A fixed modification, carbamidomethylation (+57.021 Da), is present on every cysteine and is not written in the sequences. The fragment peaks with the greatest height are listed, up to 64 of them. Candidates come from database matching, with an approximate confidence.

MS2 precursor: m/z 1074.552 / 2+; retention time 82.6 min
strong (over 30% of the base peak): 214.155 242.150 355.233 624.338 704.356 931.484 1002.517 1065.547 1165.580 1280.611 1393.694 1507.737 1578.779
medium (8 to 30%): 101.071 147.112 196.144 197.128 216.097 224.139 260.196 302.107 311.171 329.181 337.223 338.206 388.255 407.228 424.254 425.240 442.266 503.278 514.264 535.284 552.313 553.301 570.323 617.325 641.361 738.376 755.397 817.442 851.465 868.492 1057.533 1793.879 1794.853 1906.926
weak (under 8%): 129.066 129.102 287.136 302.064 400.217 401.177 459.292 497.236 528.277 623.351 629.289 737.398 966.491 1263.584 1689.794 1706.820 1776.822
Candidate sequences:
#1 QIISQANLDYANLSNDQIK (high, 99%)
Modifications: none
Formula: C92H150N26O33
Cleavages seen: 17 of 18
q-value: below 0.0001
Protein match: Uncharacterized protein (BSQ50_11660, A0A3S6QYV3)
Residues the ladder does not order: Q1-I2
Ions assigned: 147.11: y1, 260.20: y2, 388.26: y3, 503.28: y4, 617.33: y5, 704.36: y6, 817.44: y7, 931.48: y8, 1002.52: y9, 1165.58: y10, 1280.61: y11, 1393.69: y12, 1507.74: y13, 1578.78: y14, 1706.82: y15, 1793.88: y16, 242.15: b2, 355.23: b3, 442.27: b4, 570.32: b5, 641.36: b6, 755.40: b7, 868.49: b8, 129.10: y1-H2O, 1263.58: y11-NH3, 1689.79: y15-NH3, 1776.82: y16-NH3, 224.14: b2-H2O, 337.22: b3-H2O, 338.21: b3-NH3, 424.25: b4-H2O, 425.24: b4-NH3, 552.31: b5-H2O, 553.30: b5-NH3, 623.35: b6-H2O, 624.34: b6-NH3, 737.40: b7-H2O, 738.38: b7-NH3, 851.47: b8-NH3, 966.49: b9-NH3, 101.07: a1, 214.16: a2, 1065.55: precursor-H2O++, 216.10: SQ internal, 287.14: SQA internal, 311.17: ISQ-H2O internal, 329.18: ISQ internal, 400.22: ISQA internal, 401.18: SQAN internal

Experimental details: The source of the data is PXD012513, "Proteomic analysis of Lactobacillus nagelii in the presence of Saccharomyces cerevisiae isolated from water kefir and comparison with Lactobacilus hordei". Sample conditions: organism: Liquorilactobacillus hordei; strain: TMW 1.1822; material: whole culture cells; treatment: none (single culture); time: 10 hour; medium: water kefir medium. The enzyme used for digestion was trypsin. Instrument: Q Exactive HF, HCD.